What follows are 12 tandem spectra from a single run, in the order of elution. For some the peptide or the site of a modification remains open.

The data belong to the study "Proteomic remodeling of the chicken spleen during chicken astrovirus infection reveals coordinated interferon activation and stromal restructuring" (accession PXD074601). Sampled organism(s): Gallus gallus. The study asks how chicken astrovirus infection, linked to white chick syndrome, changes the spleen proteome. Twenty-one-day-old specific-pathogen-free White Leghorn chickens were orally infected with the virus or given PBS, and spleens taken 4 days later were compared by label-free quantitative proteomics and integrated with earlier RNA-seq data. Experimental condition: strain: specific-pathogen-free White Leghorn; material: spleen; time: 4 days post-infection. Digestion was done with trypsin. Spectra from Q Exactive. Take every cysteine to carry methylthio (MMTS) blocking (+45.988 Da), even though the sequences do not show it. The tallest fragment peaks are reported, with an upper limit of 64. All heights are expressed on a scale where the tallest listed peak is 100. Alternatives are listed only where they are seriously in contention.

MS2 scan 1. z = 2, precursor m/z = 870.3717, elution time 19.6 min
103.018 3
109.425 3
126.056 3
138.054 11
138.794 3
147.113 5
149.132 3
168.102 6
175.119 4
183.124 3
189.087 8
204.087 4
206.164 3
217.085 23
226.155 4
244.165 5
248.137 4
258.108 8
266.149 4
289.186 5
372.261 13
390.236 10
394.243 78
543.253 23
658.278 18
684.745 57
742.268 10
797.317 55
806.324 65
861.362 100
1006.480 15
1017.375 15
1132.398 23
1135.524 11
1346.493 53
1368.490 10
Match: SEEQEENSSEAQTAAK isolated at M+2
Assignment confidence: uncertain
Other possibilities: SEEQ[Deamidated]EENSSEAQTAAK isolated at M+1 (outside chance)
The 1 Da shift has two readings: isotope or deamidation.
Taxon: Gallus gallus
Peak assignments (first sequence):
m/z 1132.398: b10-17
m/z 217.085: b2
m/z 1006.480: y10
m/z 1135.524: y11
m/z 390.236: y4
m/z 189.087: a2
m/z 147.113: y1
m/z 289.186: y3

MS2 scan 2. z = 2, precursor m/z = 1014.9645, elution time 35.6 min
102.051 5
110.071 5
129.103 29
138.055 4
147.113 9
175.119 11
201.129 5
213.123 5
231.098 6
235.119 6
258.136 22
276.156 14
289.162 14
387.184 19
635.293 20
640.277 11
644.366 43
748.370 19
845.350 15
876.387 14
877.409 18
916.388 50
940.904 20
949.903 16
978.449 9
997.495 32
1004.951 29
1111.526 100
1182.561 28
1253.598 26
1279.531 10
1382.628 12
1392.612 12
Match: KEEEEEAAPHELTEEEK isolated at M+2
Assignment confidence: secure
Other possibilities: none close
PTMs: none | Formula: C84H131N21O37 | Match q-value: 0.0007 | Taxon: Gallus gallus
Peak assignments:
m/z 1111.526: y9
m/z 916.388: b8
m/z 1004.951: parent-18^2
m/z 129.103: y1-18
m/z 1182.561: y10
m/z 1253.598: y11
m/z 940.904: b16^2
m/z 635.293: y5
m/z 387.184: b3
m/z 748.370: y6
m/z 877.409: y7
m/z 949.903: y16^2
m/z 845.350: b7
m/z 876.387: b15^2
m/z 276.156: y2
m/z 1392.612: b12
m/z 1382.628: y12
m/z 640.277: b11^2
m/z 1279.531: b11
m/z 147.113: y1
m/z 235.119: int. PH
m/z 231.098: int. TE
m/z 110.071: imm. H

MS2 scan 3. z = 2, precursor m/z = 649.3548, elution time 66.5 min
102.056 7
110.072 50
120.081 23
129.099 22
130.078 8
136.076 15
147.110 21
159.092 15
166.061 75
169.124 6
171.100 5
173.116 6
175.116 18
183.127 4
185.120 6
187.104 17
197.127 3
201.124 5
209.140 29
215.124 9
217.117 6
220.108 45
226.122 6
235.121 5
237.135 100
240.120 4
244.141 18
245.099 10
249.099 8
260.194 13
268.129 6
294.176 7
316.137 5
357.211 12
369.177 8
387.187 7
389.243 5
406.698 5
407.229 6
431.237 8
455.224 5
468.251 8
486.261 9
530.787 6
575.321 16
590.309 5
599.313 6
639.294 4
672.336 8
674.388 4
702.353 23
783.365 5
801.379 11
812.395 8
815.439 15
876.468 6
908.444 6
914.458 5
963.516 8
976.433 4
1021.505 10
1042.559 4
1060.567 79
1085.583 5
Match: VHPSTTVWELK isolated at M+1
Assignment confidence: secure
Other possibilities: none close
PTMs: none | Formula: C60H93N15O17 | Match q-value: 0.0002
Peak assignments:
m/z 237.135: b2
m/z 1060.567: y9
m/z 110.072: imm. H
m/z 209.140: a2
m/z 147.110: y1
m/z 575.321: y4
m/z 159.092: imm. W
m/z 260.194: y2
m/z 672.336: int. PSTTVW
m/z 963.516: y8
m/z 387.187: int. PSTT
m/z 102.056: imm. E
m/z 599.313: y10^2
m/z 908.444: b8
m/z 530.787: y9^2
m/z 876.468: y7
m/z 389.243: y3
m/z 201.124: int. TV
m/z 590.309: y10-18^2
m/z 235.121: int. HP
m/z 674.388: y5
m/z 1042.559: y9-18

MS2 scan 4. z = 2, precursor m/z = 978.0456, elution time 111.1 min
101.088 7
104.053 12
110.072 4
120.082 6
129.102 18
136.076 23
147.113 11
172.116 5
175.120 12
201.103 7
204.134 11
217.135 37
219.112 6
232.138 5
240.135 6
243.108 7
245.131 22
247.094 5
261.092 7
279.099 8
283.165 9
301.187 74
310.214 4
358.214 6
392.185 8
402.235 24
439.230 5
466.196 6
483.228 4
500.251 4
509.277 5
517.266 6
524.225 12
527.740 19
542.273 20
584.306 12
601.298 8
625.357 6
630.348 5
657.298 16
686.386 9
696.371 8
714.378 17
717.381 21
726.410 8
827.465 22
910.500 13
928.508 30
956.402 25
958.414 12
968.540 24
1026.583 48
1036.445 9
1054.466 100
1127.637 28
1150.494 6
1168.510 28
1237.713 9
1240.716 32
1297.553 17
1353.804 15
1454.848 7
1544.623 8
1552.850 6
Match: KENQTILTPLVSLDTPGK isolated at M+1
Assignment confidence: secure
Other possibilities: none close
PTMs: none | Formula: C86H148N22O29 | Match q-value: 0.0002 | Taxon: Gallus gallus
Peak assignments:
m/z 301.187: y3
m/z 1026.583: y10
m/z 1240.716: y12
m/z 928.508: b8
m/z 1127.637: y11
m/z 402.235: y4
m/z 968.540: parent-18^2
m/z 827.465: b7
m/z 717.381: y7
m/z 129.102: y1-18
m/z 714.378: b6
m/z 1353.804: y13
m/z 910.500: b8-18
m/z 204.134: y2
m/z 147.113: y1
m/z 1237.713: b11
m/z 686.386: a6
m/z 696.371: b6-18
m/z 601.298: b5
m/z 1454.848: y14
m/z 243.108: int. NQ
m/z 1552.850: b14
m/z 625.357: int. PLVSLD
m/z 517.266: y5
m/z 240.135: b2-18
m/z 630.348: y6
m/z 310.214: int. PLV
m/z 500.251: b4
m/z 483.228: b4-17

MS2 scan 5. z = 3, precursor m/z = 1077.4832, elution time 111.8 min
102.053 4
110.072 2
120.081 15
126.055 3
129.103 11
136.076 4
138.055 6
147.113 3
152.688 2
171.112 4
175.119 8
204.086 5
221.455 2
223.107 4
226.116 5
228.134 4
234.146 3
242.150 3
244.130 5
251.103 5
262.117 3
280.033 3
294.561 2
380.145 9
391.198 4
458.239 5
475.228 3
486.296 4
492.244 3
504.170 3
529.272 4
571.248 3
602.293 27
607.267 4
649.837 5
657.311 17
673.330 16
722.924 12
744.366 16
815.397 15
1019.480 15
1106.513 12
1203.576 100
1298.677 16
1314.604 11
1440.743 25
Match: DKFTDLGEEEEDDFGGLQPSGFAAGSASHSK isolated at M+2
Assignment confidence: probable
Other possibilities: none close
PTMs: none | Formula: C138H202N36O54 | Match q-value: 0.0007 | Taxon: Gallus gallus
Peak assignments:
m/z 1203.576: y13
m/z 602.293: y13^2
m/z 657.311: y14-18^2
m/z 673.330: y7
m/z 744.366: y8
m/z 815.397: y9
m/z 1019.480: y11
m/z 120.081: imm. F
m/z 1106.513: y12
m/z 129.103: y1-18
m/z 1314.604: y14-17
m/z 226.116: b2-18
m/z 244.130: b2
m/z 458.239: y4
m/z 607.267: b5
m/z 228.134: int. GGL
m/z 529.272: y5
m/z 171.112: int. LG
m/z 391.198: b3
m/z 242.150: int. LQ
m/z 147.113: y1
m/z 475.228: b4-17
m/z 262.117: int. FGG
m/z 492.244: b4
m/z 234.146: y2
m/z 110.072: imm. H

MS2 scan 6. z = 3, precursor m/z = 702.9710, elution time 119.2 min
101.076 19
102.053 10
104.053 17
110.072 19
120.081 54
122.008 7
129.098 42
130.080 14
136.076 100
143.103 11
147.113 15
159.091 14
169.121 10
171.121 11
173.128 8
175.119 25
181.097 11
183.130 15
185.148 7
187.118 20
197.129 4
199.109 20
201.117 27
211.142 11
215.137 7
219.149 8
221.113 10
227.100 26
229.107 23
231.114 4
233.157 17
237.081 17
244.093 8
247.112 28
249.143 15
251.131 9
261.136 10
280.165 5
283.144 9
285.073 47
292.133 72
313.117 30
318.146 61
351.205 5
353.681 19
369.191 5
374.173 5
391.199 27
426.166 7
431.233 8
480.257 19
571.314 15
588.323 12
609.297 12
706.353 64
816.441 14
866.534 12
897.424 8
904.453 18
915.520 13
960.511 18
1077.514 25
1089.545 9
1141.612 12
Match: CYYFDYKEELPESAFR isolated at M+1
Assignment confidence: probable
Other possibilities: none close
PTMs: only the fixed ones | Formula: C97H132N20O29S2 | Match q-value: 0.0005 | Taxon: Gallus gallus
Peak assignments:
m/z 136.076: imm. Y
m/z 706.353: y6
m/z 120.081: imm. F
m/z 285.073: a2
m/z 175.119: y1
m/z 1077.514: y9
m/z 480.257: y4
m/z 353.681: y6^2
m/z 609.297: y5
m/z 897.424: y14^2
m/z 426.166: int. YFD
m/z 122.008: a1

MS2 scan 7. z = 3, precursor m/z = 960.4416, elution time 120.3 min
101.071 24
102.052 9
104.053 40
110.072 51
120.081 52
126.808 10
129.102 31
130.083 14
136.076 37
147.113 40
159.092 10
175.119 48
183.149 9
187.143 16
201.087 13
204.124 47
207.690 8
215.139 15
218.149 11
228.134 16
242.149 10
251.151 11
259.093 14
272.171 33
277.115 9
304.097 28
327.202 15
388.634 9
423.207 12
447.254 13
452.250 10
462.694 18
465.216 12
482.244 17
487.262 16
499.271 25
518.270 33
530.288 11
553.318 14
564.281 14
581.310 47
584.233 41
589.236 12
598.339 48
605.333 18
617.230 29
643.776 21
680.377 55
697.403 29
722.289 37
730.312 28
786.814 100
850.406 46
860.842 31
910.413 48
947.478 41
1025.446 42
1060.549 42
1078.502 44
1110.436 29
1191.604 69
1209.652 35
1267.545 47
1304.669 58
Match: REHGDEEAADGFEEFVLQHYAGSVGK isolated at M+2
Assignment confidence: favoured
Other possibilities: REHGDEEAADGFEEFVLQ[Deamidated]HYAGSVGK isolated at M+1 (outside chance)
The 1 Da shift has two readings: isotope or deamidation.
Taxon: Gallus gallus
Peak assignments (first sequence):
m/z 786.814: b14^2
m/z 120.081: imm. F
m/z 110.072: imm. H
m/z 584.233: b11^2
m/z 147.113: y1
m/z 722.289: b13^2
m/z 136.076: imm. Y
m/z 129.102: y1-18
m/z 1110.436: b10
m/z 101.071: imm. Q
m/z 462.694: b8^2
m/z 447.254: y5
m/z 423.207: b3
m/z 530.288: y10^2

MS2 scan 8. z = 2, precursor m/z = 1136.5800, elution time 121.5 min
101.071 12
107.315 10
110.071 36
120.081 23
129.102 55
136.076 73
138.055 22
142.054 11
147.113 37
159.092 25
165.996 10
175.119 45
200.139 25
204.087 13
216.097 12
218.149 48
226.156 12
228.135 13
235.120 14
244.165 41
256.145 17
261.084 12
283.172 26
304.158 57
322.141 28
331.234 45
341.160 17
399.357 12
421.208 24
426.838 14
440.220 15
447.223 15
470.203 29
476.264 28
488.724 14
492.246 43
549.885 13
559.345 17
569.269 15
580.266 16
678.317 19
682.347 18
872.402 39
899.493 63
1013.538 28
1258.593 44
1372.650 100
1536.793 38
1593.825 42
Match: ASYVAWGHSTVVNPWGEVIAK isolated at M+1
Assignment confidence: secure
Other possibilities: none close
PTMs: none | Formula: C106H155N27O29 | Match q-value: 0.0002 | Taxon: Gallus gallus
Peak assignments:
m/z 1372.650: b13
m/z 136.076: imm. Y
m/z 899.493: y8
m/z 129.102: y1-18
m/z 218.149: y2
m/z 331.234: y3
m/z 492.246: b5
m/z 1593.825: y15
m/z 872.402: b8
m/z 1536.793: y14
m/z 147.113: y1
m/z 110.071: imm. H
m/z 470.203: int. PWGE
m/z 1013.538: y9
m/z 322.141: b3
m/z 200.139: y2-18
m/z 159.092: imm. W
m/z 421.208: b4
m/z 678.317: b6
m/z 559.345: y5
m/z 341.160: int. PWG
m/z 569.269: int. PWGEV

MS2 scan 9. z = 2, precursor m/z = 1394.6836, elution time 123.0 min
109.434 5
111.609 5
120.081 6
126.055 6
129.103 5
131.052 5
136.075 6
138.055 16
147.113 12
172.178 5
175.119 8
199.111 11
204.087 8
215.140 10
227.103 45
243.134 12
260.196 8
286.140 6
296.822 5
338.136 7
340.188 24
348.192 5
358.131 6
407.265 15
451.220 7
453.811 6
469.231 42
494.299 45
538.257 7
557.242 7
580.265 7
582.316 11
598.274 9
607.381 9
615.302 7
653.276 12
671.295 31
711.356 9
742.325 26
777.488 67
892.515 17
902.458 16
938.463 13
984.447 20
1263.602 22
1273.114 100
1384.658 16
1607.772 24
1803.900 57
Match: IEPELESDAPVTSHDSSTN[Deamidated]GLISFIK isolated at M+1
Assignment confidence: probable
Other possibilities: none close
PTMs: deamidation on N19 | Formula: C121H191N29O46
Peak assignments:
m/z 1273.114: y24^2
m/z 777.488: y7
m/z 1803.900: y17
m/z 227.103: int. EP
m/z 494.299: y4
m/z 469.231: b4
m/z 340.188: b3
m/z 1607.772: y15
m/z 1263.602: b12-18
m/z 984.447: b9
m/z 892.515: y8
m/z 902.458: y17^2
m/z 407.265: y3
m/z 243.134: b2
m/z 147.113: y1
m/z 582.316: b5
m/z 215.140: a2
m/z 711.356: b6
m/z 607.381: y5
m/z 260.196: y2
m/z 451.220: b4-18
m/z 120.081: imm. F
m/z 286.140: int. N[Deamidated]GL
m/z 348.192: int. ISF
m/z 129.103: y1-18

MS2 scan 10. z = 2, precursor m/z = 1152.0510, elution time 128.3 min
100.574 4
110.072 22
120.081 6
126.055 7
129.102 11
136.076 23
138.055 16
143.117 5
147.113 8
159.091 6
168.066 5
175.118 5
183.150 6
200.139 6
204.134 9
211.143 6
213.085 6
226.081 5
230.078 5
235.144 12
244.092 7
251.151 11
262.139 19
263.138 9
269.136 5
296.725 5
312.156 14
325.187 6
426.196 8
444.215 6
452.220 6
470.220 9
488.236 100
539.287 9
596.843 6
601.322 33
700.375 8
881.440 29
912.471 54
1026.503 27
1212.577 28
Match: VYENDDQLLWNPDVLPEDK isolated at M+1
Assignment confidence: secure
Other possibilities: none close
PTMs: none | Formula: C103H152N24O36 | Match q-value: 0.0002 | Taxon: Gallus gallus
Peak assignments:
m/z 488.236: y4
m/z 912.471: y8
m/z 601.322: y5
m/z 1212.577: y10
m/z 1026.503: y9
m/z 136.076: imm. Y
m/z 262.139: y2
m/z 312.156: int. PDV
m/z 235.144: a2
m/z 129.102: y1-18
m/z 263.138: b2
m/z 470.220: y4-18
m/z 426.196: int. NPDV
m/z 147.113: y1
m/z 700.375: y6
m/z 244.092: int. EN
m/z 211.143: int. LP
m/z 213.085: int. PD
m/z 159.091: imm. W
m/z 183.150: int. LP-28
m/z 230.078: int. ND
m/z 226.081: int. EN-18

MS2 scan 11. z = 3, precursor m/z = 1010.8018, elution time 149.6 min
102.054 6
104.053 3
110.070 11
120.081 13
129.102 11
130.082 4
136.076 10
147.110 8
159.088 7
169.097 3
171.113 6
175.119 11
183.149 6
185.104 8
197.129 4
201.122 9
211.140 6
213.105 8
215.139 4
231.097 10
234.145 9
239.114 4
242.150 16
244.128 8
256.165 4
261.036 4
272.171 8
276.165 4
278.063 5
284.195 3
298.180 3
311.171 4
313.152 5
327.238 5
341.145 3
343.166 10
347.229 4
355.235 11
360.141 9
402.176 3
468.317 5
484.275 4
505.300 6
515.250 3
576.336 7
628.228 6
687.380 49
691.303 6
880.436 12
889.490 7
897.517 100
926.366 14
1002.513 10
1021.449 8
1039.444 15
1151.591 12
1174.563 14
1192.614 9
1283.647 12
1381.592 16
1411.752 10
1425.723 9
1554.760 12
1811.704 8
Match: EDMQDAHVILNDITEECQPLPSQVTR isolated at M+3
Assignment confidence: probable
Other possibilities: none close
PTMs: only the fixed ones | Formula: C125H203N35O46S3 | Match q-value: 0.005 | Taxon: Gallus gallus
Peak assignments:
m/z 897.517: y8
m/z 687.380: y6
m/z 1381.592: b12
m/z 1039.444: b9
m/z 926.366: b8
m/z 1174.563: y10
m/z 175.119: y1
m/z 110.070: imm. H
m/z 231.097: int. TE
m/z 201.122: int. VT
m/z 360.141: int. TEE
m/z 1021.449: b9-18
m/z 691.303: b12^2
m/z 102.054: a1
m/z 278.063: int. CQ
m/z 215.139: int. IT
m/z 276.165: y2
m/z 197.129: int. IT-18
m/z 104.053: imm. M

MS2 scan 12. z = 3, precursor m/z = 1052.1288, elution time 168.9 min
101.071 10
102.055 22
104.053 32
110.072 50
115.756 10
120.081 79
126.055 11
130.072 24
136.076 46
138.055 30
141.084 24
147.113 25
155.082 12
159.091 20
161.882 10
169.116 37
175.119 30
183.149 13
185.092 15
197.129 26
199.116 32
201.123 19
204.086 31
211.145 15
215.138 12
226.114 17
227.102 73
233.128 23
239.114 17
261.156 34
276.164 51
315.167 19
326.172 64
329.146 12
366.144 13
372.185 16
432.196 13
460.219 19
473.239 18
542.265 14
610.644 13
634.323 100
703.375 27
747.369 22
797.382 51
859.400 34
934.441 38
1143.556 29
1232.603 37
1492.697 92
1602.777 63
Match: VPEVFDCWFESGSMPYAQVHYPFENK isolated at M+2
Assignment confidence: probable
Other possibilities: none close
PTMs: only the fixed ones | Formula: C146H198N32O41S3 | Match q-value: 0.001 | Taxon: Gallus gallus
Peak assignments:
m/z 634.323: y5
m/z 120.081: imm. F
m/z 227.102: int. PE
m/z 326.172: b3
m/z 797.382: y6
m/z 110.072: imm. H
m/z 136.076: imm. Y
m/z 934.441: y7
m/z 1232.603: y10
m/z 261.156: y2
m/z 104.053: imm. M
m/z 1143.556: y9-18
m/z 197.129: b2
m/z 147.113: y1
m/z 102.055: imm. E
m/z 159.091: imm. W
m/z 460.219: int. PYAQ
m/z 473.239: int. PEVF
m/z 372.185: y3-18
m/z 101.071: imm. Q